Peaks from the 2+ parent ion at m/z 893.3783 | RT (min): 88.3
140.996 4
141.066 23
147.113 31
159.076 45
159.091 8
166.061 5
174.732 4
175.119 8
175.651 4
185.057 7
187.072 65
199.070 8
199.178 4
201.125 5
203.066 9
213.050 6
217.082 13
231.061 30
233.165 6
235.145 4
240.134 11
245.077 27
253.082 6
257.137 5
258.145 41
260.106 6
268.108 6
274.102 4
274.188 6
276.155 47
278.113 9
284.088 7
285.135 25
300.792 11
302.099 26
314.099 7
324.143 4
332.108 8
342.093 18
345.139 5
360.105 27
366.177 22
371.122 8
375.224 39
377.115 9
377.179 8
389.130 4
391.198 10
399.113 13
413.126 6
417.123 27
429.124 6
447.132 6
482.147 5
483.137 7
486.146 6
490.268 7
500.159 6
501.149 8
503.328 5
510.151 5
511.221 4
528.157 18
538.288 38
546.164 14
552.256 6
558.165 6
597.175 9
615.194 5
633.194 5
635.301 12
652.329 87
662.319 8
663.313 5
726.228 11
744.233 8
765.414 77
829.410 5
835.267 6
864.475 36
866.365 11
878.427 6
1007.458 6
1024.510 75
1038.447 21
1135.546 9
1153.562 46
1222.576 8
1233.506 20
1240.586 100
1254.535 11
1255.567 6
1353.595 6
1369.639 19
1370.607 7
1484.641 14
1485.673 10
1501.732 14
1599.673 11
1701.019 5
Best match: GEDDESEC[Carbamidomethyl]VINYVEK [99%]
Mods: carbamidomethylation on C8
Matched intensity: 72%
Bonds covered: 13 of 14
Protein match: Cytosolic 10-formyltetrahydrofolate dehydrogenase (Aldh1l1, P28037)
Protein positions: 397-411
Organism: Rattus norvegicus
Precursor neutral mass: 1784.742 Da
Order taken from the database: G1-E2
Peak identities: 147.113 [y1 +K], 276.155 [y2 +E], 375.224 [y3 +V], 538.288 [y4 +Y], 652.329 [y5 +N], 765.414 [y6 +I], 864.475 [y7 +V], 1024.510 [y8 +C[Carbamidomethyl]], 1153.562 [y9 +E], 1240.586 [y10 +S], 1369.639 [y11 +E], 1484.641 [y12 +D], 1599.673 [y13 +D], 187.072 [b2 +GE], 302.099 [b3 +D], 417.123 [b4 +D], 546.164 [b5 +E], 633.194 [b6 +S], 258.145 [y2-H2O], 635.301 [y5-NH3], 1135.546 [y9-H2O], 1222.576 [y10-H2O], 284.088 [b3-H2O], 399.113 [b4-H2O], 528.157 [b5-H2O], 615.194 [b6-H2O], 744.233 [b7-H2O], 159.076 [a2], 274.102 [a3], 389.130 [a4], 199.070 [internal ES-H2O], 203.066 [internal DD-CO], 217.082 [internal ES], 231.061 [internal DD], 245.077 [internal ED], 260.106 [internal C[Carbamidomethyl]V], 278.113 [internal NY], 314.099 [internal DES-H2O], 332.108 [internal DES], 342.093 [internal EDD-H2O], 360.105 [internal EDD], 377.115 [internal SEC[Carbamidomethyl]], 377.179 [internal NYV], 391.198 [internal INY], 447.132 [internal DDES], 490.268 [internal VINY]

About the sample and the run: The analysed material came from Rattus norvegicus. The sample: strain: Sprague-Dawley; material: liver; treatment: disulfiram; dose: 100 mg/kg body weight; medium: standard diet; time: 12 weeks. Protein cleavage by trypsin. Fragmentation: HCD; instrument: Q Exactive.